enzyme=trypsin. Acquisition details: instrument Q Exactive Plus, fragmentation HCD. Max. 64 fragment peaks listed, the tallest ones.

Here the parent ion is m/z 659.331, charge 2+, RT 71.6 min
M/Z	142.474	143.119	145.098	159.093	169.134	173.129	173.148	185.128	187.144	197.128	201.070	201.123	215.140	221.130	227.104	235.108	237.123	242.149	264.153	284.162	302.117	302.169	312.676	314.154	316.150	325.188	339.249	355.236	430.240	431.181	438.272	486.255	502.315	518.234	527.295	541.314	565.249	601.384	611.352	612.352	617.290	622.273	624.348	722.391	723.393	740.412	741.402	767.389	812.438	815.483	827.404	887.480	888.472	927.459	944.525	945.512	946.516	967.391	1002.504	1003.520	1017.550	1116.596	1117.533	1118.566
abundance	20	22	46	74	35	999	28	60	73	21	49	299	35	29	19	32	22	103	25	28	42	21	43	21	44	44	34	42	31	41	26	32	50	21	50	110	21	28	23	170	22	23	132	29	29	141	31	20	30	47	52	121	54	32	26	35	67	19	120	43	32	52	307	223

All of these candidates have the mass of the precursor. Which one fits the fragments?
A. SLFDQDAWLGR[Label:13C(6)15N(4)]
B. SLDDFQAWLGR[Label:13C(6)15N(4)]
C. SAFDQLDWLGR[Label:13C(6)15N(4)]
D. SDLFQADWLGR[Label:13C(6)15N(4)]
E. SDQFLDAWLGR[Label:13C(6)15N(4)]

Best fit: B
Matching the b and y ions to the spectrum gives 7 for A, 12 for B, 4 for C, 6 for D and 5 for E.

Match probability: 0.99
Peak annotations: 185.128: y1, 242.149: y2, 355.236: y3, 541.314: y4, 612.352: y5, 740.412: y6, 887.480: y7, 1002.504: y8, 1117.533: y9, 201.123: b2, 316.150: b3, 431.181: b4, 723.393: y6-NH3, 173.129: a2, 159.093: imm. W